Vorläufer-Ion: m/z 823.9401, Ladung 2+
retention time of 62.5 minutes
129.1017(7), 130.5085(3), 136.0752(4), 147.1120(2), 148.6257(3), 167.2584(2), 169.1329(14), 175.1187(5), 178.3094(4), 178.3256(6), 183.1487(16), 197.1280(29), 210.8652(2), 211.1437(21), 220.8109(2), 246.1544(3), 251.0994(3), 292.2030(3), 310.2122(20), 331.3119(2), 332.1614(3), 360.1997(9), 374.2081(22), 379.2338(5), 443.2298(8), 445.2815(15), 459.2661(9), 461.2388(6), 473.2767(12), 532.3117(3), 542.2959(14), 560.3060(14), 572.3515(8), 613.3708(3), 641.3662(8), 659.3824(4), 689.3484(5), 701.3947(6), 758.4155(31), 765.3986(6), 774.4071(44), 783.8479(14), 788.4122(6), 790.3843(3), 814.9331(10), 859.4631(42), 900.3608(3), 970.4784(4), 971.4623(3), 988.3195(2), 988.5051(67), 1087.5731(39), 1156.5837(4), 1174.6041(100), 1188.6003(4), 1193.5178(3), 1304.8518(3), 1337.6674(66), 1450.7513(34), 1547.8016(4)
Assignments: imm Y (136.08), a2 (169.13), y1 (175.12), internal-PL-28 (183.15), b2 (197.13), internal-PL (211.14), y2 (246.15), b3-18 (292.20), b3 (310.21), y3 (360.20), internal-PLY (374.21), a4 (445.28), y4 (459.27), internal-PLYS (461.24), b4 (473.28), a5 (532.31), b5-18 (542.30), b5 (560.31), y5 (572.35), b6-18 (641.37), b6 (659.38), internal-PLYSVE (689.35), y6 (701.39), y7 (758.42), y14-18(2+) (765.40), y14(2+) (774.41), b7 (788.41), prec-18(2+) (814.93), y8 (859.46), y9 (988.51), y10 (1087.57), y11-18 (1156.58), y11 (1174.60), y12 (1337.67), y13 (1450.75), y14 (1547.80)
Rank 1: VPLYSVETGEIVNAR (almost certain, 99%)
Molecular formula: C73H119N19O24
Theoretical neutral mass: 1645.8675 Da
Error: -1.1 ppm
Share of listed intensity explained: 88%
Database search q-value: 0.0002
Order taken from the database: none

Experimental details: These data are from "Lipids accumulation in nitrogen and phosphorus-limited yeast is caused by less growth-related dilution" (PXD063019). Organisms in this study: Yarrowia lipolytica and Rhodotorula toruloides. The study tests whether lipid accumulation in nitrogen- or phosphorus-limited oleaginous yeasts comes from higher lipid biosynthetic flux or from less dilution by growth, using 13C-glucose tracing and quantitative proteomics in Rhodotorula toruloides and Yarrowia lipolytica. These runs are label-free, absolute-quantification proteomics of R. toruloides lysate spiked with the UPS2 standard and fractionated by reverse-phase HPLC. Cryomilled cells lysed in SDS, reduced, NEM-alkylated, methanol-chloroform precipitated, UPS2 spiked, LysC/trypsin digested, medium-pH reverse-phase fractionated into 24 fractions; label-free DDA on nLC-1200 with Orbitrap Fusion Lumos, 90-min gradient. Sample conditions: strain: IFO0880; material: cells; method: label-free data-dependent acquisition, Orbitrap Fusion Lumos. The digestion used trypsin. For these spectra the fragmentation method was HCD.